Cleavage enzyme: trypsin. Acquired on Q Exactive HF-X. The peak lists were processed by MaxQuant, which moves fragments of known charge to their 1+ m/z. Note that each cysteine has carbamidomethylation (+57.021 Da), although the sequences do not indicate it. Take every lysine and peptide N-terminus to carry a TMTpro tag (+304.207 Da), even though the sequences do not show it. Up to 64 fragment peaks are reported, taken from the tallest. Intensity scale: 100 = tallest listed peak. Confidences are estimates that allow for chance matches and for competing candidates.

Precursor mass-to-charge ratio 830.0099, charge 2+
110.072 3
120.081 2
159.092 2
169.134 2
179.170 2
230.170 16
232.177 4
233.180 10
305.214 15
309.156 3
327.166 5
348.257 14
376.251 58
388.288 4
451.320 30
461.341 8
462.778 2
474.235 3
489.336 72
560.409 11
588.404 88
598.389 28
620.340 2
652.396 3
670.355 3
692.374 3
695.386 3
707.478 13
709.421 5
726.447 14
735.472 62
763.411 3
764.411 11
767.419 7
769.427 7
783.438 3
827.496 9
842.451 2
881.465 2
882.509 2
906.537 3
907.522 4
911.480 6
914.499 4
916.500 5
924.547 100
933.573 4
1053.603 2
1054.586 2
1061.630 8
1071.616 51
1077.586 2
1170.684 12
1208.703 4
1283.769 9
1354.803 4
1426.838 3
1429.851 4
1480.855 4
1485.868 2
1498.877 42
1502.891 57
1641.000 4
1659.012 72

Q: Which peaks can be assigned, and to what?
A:
451.320: y1 +K
598.389: y2 +F
726.447: y3 +Q
827.496: y4 +T
924.547: y5 +P
462.778: y5++
1071.616: y6 +F
1170.684: y7 +V
1283.769: y8 +L
376.251: b1 +A
489.336: b2 +L
588.404: b3 +V
735.472: b4 +F
933.573: b6 +PT
1061.630: b7 +Q
1208.703: b8 +F
709.421: y3-NH3
906.537: y5-H2O
907.522: y5-NH3
1053.603: y6-H2O
1054.586: y6-NH3
348.257: a1
461.341: a2
560.409: a3
707.478: a4
1659.012: parent
309.156: internal PTQ-H2O
327.166: internal PTQ
474.235: internal FPTQ
120.081: imm F
305.214: tag ion

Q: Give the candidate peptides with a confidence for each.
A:
1. ALVFPTQFK (almost certain, 99%)

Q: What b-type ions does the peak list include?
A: b1, b2, b3, b4, b6, b7 and b8.

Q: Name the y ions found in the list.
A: y1, y2, y3, y4, y5, y6, y7 and y8.